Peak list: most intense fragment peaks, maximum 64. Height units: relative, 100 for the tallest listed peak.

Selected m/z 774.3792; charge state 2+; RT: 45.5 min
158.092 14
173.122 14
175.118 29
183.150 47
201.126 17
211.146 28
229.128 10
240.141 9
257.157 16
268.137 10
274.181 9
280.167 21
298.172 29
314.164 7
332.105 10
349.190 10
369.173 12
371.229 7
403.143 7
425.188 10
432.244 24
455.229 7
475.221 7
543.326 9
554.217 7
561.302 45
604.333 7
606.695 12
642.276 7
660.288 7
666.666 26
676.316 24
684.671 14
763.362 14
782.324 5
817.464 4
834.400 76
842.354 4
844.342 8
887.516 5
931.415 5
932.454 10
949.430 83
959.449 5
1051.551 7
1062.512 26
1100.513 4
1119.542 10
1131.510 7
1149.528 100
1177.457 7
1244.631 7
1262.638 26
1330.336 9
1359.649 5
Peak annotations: 175.12 [y1 +R], 561.30 [y5], 676.32 [y6 +D], 763.36 [y7 +S], 834.40 [y8 +A], 949.43 [y9 +D], 475.22 [y9++], 1062.51 [y10 +I], 1149.53 [y11 +S], 1262.64 [y12 +L], 1359.65 [y13 +P], 158.09 [y1-NH3], 257.16 [y2-NH3], 931.42 [y9-H2O], 1131.51 [y11-H2O], 1244.63 [y12-H2O], 183.15 [int(PL-CO)], 201.13 [int(LS)], 211.15 [int(PL)]
Interpretation: STPLSIDASDEASVR - 0.99
Modifications: none; Calculated monoisotopic mass: 1546.7475 Da; Intensity explained: 61%; Backbone bonds with an ion: 10 of 14; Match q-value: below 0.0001; From protein: Dehydrogenases with different specificities (Related to short-chain alcohol dehydrogenases) (Cgl0321, Q8NTI6); Position in protein: 40-54; Measured neutral mass: 1546.744 Da

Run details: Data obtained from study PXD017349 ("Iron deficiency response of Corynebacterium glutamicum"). organism=Corynebacterium glutamicum ATCC 13032. Experimental condition: strain: ATCC 13032; genotype: wild type; material: cells; medium: glucose minimal medium; time: late exponential phase; treatment: regular iron; dose: 36 µM iron. Cleaved with trypsin. Mass spectrometer: TripleTOF 6600.